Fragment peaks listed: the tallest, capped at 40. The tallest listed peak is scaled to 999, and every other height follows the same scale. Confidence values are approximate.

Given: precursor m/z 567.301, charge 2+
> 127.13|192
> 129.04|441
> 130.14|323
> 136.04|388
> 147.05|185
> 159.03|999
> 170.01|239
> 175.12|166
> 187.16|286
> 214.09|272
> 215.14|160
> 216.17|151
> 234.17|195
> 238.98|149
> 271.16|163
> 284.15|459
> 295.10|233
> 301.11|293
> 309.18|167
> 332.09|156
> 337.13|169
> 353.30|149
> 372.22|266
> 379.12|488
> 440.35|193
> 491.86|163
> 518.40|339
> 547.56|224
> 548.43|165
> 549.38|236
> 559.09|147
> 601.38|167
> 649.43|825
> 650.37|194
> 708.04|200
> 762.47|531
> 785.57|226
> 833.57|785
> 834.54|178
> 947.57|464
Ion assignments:
175.12 y_1+ +R
518.40 y_4+ +MVL
649.43 y_5+ +M
762.47 y_6+ +I
833.57 y_7+ +A
947.57 y_8+ +N
301.11 b_2+ +WN
372.22 b_3+ +A
271.16 y_2-NH3+
284.15 b_2-NH3+
650.37 y_5+ isotope
834.54 y_7+ isotope
Possible sequences:
- WNAIMMVLR, 0.99
Modifications: none; Calculated mass: 1132.5885 Da; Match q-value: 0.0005; From protein: Pyruvate dehydrogenase E1 component (aceE, P57301); Protein positions: 88-96; Observed mass: 1132.587 Da

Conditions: This sample is of Buchnera aphidicola str. APS (Acyrthosiphon pisum) origin. Buchnera cells isolated from pea aphids, lysed (lysozyme, EDTA, Triton, DNase), pH 10, 5000g spins, 30,000g pellet in TET buffer; SDS-PAGE bands excised; C18 nanoLC-MS/MS on Orbitrap Fusion, HCD; SEQUEST/Proteome Discoverer. Experimental condition: strain: APS (symbiont of Acyrthosiphon pisum); material: Buchnera cells isolated from pea aphids; host: Acyrthosiphon pisum line LSR1, 4th instar. The sample was digested using trypsin. For these measurements the instrument was Orbitrap Fusion. MS2 resolution: low (0.5 m/z tolerance).